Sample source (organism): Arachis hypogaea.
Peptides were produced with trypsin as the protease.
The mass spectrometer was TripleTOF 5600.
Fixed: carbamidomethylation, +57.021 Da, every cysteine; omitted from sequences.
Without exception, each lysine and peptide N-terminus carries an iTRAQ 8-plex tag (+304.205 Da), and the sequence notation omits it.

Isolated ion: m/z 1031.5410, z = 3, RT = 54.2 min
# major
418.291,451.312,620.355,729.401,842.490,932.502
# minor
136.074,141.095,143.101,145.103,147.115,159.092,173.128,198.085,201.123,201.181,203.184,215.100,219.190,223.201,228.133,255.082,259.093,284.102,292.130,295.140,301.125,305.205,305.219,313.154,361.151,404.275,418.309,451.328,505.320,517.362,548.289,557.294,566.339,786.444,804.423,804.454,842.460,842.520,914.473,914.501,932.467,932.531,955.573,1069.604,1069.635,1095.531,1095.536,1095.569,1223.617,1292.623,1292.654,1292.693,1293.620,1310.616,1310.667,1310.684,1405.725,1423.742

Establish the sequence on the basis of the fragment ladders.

Converting the precursor at m/z 1031.5410 (3+) to neutral mass gives 3091.601 Da.

Take water plus a proton (19.018) as the start and read the y series from the C-terminus:
y1 451.312: +432.294 = K(+304.21)
y2 566.339: +115.027 = D
y3 729.401: +163.062 = Y
y4 842.490: +113.089 = L/I
y5 955.573: +113.083 = L/I
y6 1069.604: +114.031 = N
The gap from the last y ion to the whole peptide (MH+) is 2023.00, which corresponds to an unassigned stretch

b series, reading in from the N-terminus, initial value a proton (1.007):
b1 418.291: +417.284 = L/I with the terminal +304.21
b2 505.320: +87.029 = S
b3 620.355: +115.035 = D
b5 804.454: +184.099 = a gap that may be P + S (this step gives no order)
b6 932.502: +128.048 = Q
b7 1095.569: +163.067 = Y
b8 1223.617: +128.048 = Q
b9 1310.667: +87.050 = S
b10 1423.742: +113.075 = L/I

From b 1423.742, y 1069.604 and the neutral mass: 600.27 = an unassigned stretch

These steps get as far as LSD<184.099>QYQSL<600.27>NLLYDK, leaving the gaps open. L = Leu or Ile.

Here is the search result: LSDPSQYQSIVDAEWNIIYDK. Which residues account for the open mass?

184.099 Da is PS, whose residues add up to 184.085.
600.27 Da is VDAEW, whose residues add up to 600.254.
Whole peptide: calculated 3091.596 Da, measured 3091.601.

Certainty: secure
Peaks accounted for: 620.36 b3+; 451.31 y1+; 932.50 b6+; 729.40 y3+; 418.29 b1+; 842.49 y4+; 136.07 Y immonium; 1095.57 b7+; 566.34 y2+; 159.09 W immonium; 914.50 b6-H2O+; 1223.62 b8+; 292.13 QY internal; 505.32 b2+; 804.45 b5+; 1293.62 b9-NH3+; 1310.67 b9+; 1292.65 b9-H2O+; 173.13 SI-CO internal; 1423.74 b10+; 955.57 y5+; 228.13 NI internal; 1069.60 y6+; 1405.73 b10-H2O+; 201.12 SI internal; 215.10 VD internal; 786.44 b5-H2O+